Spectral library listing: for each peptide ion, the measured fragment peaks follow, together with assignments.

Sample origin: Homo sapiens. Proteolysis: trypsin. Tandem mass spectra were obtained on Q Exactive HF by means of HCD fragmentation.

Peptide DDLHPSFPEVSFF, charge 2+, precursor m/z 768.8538
120.081 30 immonium F
129.091 3
129.102 7
130.086 4
131.070 4
131.107 4
133.061 3
133.086 71
133.092 3
136.076 6
147.101 100
147.113 8
159.091 5
161.117 5
163.112 5
166.086 3 y1
175.097 6
177.112 21
199.180 13
201.123 3
203.066 4 a2
207.113 8
227.102 3
227.174 7
231.061 21 b2
235.107 4
274.121 4
290.081 7
294.180 11
298.139 5
313.155 5 y2
316.150 15 a3
325.161 3
339.136 3
344.144 64 b3
353.103 3
353.127 22
369.098 13
393.249 8
403.164 9
455.158 5
455.197 4
457.227 14
481.202 8 b4
508.276 8
516.248 6
557.199 3
565.297 19
570.310 4
575.214 5
651.347 3
674.280 5
678.383 14
688.296 4
751.234 3
807.424 11
812.354 9 b7
950.437 5
967.453 39
979.937 3
1038.446 6 b9
1080.535 30
1193.618 14
1206.545 4 b11-H2O
Match probability: 0.99

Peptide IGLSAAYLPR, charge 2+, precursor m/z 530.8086
120.080 19
129.102 25
130.086 5
136.075 16 immonium Y
143.118 4 a2
147.112 21
156.076 38
159.076 7
169.133 5
171.112 8 b2
173.128 5
175.118 8 y1
181.096 7
187.143 6
199.180 40
201.111 4
201.123 6
216.133 13
227.174 52
233.164 4
234.144 68
235.107 15
254.149 3
255.030 4
255.144 5 y2-NH3
257.068 5
263.101 4
267.108 4
272.171 4 y2
273.041 6
287.170 12
298.211 21
305.181 100
311.079 7
312.063 3
313.072 7
329.089 6
330.034 4
330.074 5
331.047 22
331.083 9
331.109 4
340.222 4
357.250 4
367.232 6
385.243 13
418.265 24
496.313 4
513.338 16
548.319 8 y4
619.355 16 y5
690.392 11 y6
699.391 7
748.412 4
767.511 10
776.405 4
777.423 33 y7
798.426 7
834.455 9
846.428 4
877.455 9
890.506 5 y8
905.449 16
947.529 24 y9
Match probability: 0.99